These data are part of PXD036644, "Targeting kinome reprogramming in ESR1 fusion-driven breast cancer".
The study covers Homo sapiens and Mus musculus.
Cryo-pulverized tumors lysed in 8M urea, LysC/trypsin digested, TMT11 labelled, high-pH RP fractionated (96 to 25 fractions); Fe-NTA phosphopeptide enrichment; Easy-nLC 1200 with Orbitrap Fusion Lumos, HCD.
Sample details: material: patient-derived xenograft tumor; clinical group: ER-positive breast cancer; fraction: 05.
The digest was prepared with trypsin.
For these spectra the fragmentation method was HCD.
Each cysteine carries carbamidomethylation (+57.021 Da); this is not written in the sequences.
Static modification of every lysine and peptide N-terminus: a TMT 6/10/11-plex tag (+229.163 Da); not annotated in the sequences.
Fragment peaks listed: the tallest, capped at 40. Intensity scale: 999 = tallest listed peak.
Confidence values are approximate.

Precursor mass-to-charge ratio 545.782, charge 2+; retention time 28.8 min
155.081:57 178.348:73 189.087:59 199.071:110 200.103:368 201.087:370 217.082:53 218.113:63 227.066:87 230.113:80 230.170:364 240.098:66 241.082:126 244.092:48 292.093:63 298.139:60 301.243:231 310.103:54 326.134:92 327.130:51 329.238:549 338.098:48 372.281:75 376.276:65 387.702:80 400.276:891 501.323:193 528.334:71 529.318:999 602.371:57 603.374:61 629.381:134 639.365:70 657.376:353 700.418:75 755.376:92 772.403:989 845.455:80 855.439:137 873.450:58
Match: VAEQDTQA - 0.98
Formula: C42[13C]4H76N11[15N]O18
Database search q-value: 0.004
From protein: DNA-3-methyladenine glycosylase (MPG, P29372)
Observed mass: 1089.549 Da
Order not shown by the fragments: Q7-A8
Peak labels: 189.087: internal DT-CO | 199.071: internal DT-H2O | 200.103: y2-H2O | 201.087: y2-NH3 | 217.082: internal DT | 218.113: y2 | 230.113: internal TQ | 230.170: cleaved tag | 244.092: internal QD | 301.243: a1 | 329.238: b1 | 372.281: a2 | 400.276: b2 | 501.323: a3 | 529.318: b3 | 629.381: a4 | 639.365: b4-H2O | 657.376: b4 | 755.376: b5-NH3 | 772.403: b5 | 845.455: a6 | 855.439: b6-H2O | 873.450: b6